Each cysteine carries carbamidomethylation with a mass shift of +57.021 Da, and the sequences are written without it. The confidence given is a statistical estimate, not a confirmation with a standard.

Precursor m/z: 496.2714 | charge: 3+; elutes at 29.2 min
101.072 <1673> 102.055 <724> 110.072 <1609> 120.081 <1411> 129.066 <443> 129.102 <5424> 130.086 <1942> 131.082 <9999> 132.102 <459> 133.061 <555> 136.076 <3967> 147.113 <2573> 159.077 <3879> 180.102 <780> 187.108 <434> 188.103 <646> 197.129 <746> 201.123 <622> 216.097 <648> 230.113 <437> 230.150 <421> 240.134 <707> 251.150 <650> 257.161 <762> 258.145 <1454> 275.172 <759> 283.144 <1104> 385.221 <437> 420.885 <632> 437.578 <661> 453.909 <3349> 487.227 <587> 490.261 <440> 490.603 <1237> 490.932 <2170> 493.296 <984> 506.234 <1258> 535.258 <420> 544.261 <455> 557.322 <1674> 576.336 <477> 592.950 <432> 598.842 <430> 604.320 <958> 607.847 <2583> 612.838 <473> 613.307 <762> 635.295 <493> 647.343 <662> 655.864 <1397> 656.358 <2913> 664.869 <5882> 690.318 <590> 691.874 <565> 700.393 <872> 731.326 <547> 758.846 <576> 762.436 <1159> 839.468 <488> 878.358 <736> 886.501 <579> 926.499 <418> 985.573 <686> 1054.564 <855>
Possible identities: {"SANTQVVREVQQK": 0.99}
Formula: C61H107N21O22; Calculated mass: 1485.7900 Da; Intensity explained: 58%; Cleavages seen: 7 of 12; Order taken from the database: V6-Q11
Fragment ions:
101.072 <1673>(imm(Q)) 102.055 <724>(imm(E)) 110.072 <1609>(?) 120.081 <1411>(?) 129.066 <443>(?) 129.102 <5424>(y1-H2O) 130.086 <1942>(y1-NH3) 131.082 <9999>(a2) 132.102 <459>(?) 133.061 <555>(?) 136.076 <3967>(?) 147.113 <2573>(y1) 159.077 <3879>(b2) 180.102 <780>(?) 187.108 <434>(?) 188.103 <646>(int. NT-CO) 197.129 <746>(?) 201.123 <622>(?) 216.097 <648>(int. NT) 230.113 <437>(int. TQ) 230.150 <421>(?) 240.134 <707>(?) 251.150 <650>(?) 257.161 <762>(y2-H2O) 258.145 <1454>(y2-NH3) 275.172 <759>(y2) 283.144 <1104>(?) 385.221 <437>(y6-H2O++) 420.885 <632>(?) 437.578 <661>(?) 453.909 <3349>(?) 487.227 <587>(?) 490.261 <440>(?) 490.603 <1237>(?) 490.932 <2170>(?) 493.296 <984>(y8++) 506.234 <1258>(?) 535.258 <420>(?) 544.261 <455>(?) 557.322 <1674>(y9++) 576.336 <477>(?) 592.950 <432>(?) 598.842 <430>(y10-H2O++) 604.320 <958>(?) 607.847 <2583>(y10++) 612.838 <473>(?) 613.307 <762>(?) 635.295 <493>(?) 647.343 <662>(?) 655.864 <1397>(y11-H2O++) 656.358 <2913>(y11-NH3++) 664.869 <5882>(y11++) 690.318 <590>(?) 691.874 <565>(y12-NH3++) 700.393 <872>(y12++) 731.326 <547>(?) 758.846 <576>(?) 762.436 <1159>(?) 839.468 <488>(?) 878.358 <736>(?) 886.501 <579>(?) 926.499 <418>(?) 985.573 <686>(y8) 1054.564 <855>(?)

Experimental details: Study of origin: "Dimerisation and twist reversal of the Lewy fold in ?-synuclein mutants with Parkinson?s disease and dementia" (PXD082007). Origin (species): Homo sapiens. Experimental condition: material: brain; extract: sarkosyl-insoluble fraction; method: label-free LC-MS/MS, Q Exactive Plus. Cleaved with trypsin. For these spectra the fragmentation method was HCD.